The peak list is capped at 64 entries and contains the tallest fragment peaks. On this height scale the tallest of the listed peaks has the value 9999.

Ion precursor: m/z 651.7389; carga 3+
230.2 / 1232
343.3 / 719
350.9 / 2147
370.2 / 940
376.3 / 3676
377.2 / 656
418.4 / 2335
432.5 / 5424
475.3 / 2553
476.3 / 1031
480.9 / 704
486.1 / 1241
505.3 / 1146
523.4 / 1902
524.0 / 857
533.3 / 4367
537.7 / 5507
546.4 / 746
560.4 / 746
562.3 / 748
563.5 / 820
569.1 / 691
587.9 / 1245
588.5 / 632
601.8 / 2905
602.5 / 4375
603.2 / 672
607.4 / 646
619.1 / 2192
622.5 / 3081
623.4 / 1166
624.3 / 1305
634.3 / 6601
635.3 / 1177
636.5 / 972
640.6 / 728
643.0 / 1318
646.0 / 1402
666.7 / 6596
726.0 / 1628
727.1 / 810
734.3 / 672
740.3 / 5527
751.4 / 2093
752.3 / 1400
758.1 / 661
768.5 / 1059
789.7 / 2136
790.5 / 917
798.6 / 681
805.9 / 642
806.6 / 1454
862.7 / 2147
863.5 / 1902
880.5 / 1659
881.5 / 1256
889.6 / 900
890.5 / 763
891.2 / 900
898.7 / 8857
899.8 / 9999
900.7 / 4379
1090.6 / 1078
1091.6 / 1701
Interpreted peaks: 376.3 y1, 475.3 y2, 622.5 y3, 751.4 y4, 880.5 y5, 1090.6 y7, 805.9 y9(2+), 343.3 b1, 350.9 b2(2+), 432.5 b3(2+), 480.9 b4(2+), 601.8 b6(2+), 666.7 b7(2+), 740.3 b8(2+), 789.7 b9(2+), 537.7 b5(2+) or y9(3+), 646.0 p-H2O(3+), 377.2 y1 isotope, 476.3 y2 isotope, 623.4 y3 isotope
Possible sequences: {"[TMT6plex]-LK[TMT6plex]YPLEEFVK[TMT6plex]": "99%"}
Modifications: a TMT 6/10/11-plex tag on the N-terminus, a TMT 6/10/11-plex tag on K2 and a TMT 6/10/11-plex tag on K10 | Monoisotopic mass: 1952.1955 Da | Precursor mass error: -0.3 ppm | Protein match: 4-aminobutyrate aminotransferase, mitochondrial (ABAT, P80404) | Protein positions: 251-260 | Protein's organism: Homo sapiens | Precursor neutral mass: 1952.195 Da | Residues whose order the peaks leave open: none

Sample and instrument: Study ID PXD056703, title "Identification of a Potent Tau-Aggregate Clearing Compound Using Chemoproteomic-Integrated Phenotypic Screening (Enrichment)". Sample from Homo sapiens. Experimental condition: strain: SH-SY5Y; material: cell lysate; extract: streptavidin enrichment of probe-labelled proteins. The enzyme used for digestion was trypsin. The measurements used Orbitrap Fusion Lumos as the mass spectrometer and CID for fragmentation. MS2 resolution: low (0.5 m/z tolerance).